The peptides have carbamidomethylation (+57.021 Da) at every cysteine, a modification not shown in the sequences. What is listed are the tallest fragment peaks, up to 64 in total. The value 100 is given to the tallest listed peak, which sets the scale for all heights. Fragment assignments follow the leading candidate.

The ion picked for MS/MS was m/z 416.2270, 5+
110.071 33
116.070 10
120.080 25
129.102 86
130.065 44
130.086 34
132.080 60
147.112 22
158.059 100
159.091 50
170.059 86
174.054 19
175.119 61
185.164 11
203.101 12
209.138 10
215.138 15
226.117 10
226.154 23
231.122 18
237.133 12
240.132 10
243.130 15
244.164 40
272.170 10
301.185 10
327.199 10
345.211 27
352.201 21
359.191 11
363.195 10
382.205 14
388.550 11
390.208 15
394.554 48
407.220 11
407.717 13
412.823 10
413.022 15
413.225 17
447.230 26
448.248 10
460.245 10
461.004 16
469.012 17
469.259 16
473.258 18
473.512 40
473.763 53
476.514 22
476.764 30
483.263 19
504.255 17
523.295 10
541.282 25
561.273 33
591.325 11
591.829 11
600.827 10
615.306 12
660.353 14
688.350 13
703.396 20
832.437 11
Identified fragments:
- 147.112: y1 +K
- 244.164: y2 +P
- 345.211: y3 +T
- 703.396: y6 +TEK
- 352.201: y6++
- 832.437: y7 +E
- 591.325: y10++ +HVL
- 394.554: y10+++
- 129.102: y1-H2O
- 130.086: y1-NH3
- 226.154: y2-H2O
- 327.199: y3-H2O
- 407.717: y7-H2O++
- 412.823: p-NH3^5
- 359.191: int(TEK)
- 110.071: immonium H
- 159.091: immonium W
- 413.022: p-NH3^5 isotope
- 413.225: p-NH3^5 2nd isotope
- 591.829: y10++ isotope
Assignment: WTTNKKHHVLETEKTPK
Estimated confidence: fairly high
Modifications: none
Chemical formula: C93H149N27O27
Calculated monoisotopic mass: 2076.1116 Da
Error: -6.2 ppm
Intensity explained: 34%
Bond coverage: 6 of 16
Organism: Homo sapiens
Precursor neutral mass: 2076.099 Da

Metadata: Origin (species): Homo sapiens. Proteolytic enzyme: trypsin. Fragmentation method: HCD.